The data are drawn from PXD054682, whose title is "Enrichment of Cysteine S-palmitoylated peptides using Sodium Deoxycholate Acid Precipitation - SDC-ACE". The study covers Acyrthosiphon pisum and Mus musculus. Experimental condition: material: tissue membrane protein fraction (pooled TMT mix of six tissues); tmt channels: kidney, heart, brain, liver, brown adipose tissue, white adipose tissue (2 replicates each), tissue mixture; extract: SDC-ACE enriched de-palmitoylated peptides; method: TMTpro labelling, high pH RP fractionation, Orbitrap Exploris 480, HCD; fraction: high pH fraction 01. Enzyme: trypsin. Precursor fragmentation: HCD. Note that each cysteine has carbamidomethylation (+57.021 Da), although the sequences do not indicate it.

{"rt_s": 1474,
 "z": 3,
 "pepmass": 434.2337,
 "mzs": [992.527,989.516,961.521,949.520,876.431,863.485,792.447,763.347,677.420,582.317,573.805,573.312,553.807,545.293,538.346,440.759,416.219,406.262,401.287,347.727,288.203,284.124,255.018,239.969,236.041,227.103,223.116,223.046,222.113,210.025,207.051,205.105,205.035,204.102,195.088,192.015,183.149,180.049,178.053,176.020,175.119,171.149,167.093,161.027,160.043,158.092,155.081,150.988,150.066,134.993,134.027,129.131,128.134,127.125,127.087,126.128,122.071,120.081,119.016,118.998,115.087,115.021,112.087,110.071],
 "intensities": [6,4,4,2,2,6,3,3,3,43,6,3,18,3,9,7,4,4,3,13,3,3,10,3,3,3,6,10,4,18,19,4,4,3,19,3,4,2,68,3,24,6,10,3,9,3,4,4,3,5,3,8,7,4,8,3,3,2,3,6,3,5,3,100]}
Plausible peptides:
#1 HGPEADRHLLR - 99%
Modifications: none
Elemental formula: C55H89N21O16
Monoisotopic mass: 1299.6796 Da
Precursor error: -0.3 ppm
Matched intensity: 54%
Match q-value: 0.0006
Protein: CCR4-NOT transcription complex subunit 1 (Cnot1, Q6ZQ08)
Protein positions: 39-49
Residues whose order the peaks leave open: P3-E4, A5-D6
Explained peaks:
mz,ion
110.071,imm H
112.087,imm R-NH3
127.087,GP-CO internal
155.081,GP internal
158.092,y(1)-NH3
167.093,a(2)
175.119,y(1)
195.088,b(2)
227.103,PE internal
284.124,GPE internal
288.203,y(2)
347.727,y(5)++
401.287,y(3)
440.759,y(7)++
538.346,y(4)
545.293,y(9)-NH3++
553.807,y(9)++
573.312,y(10)-H2O++
573.805,y(10)-NH3++
582.317,y(10)++
677.420,y(5)-NH3
763.347,b(7)
792.447,y(6)-NH3
863.485,y(7)-NH3
992.527,y(8)-NH3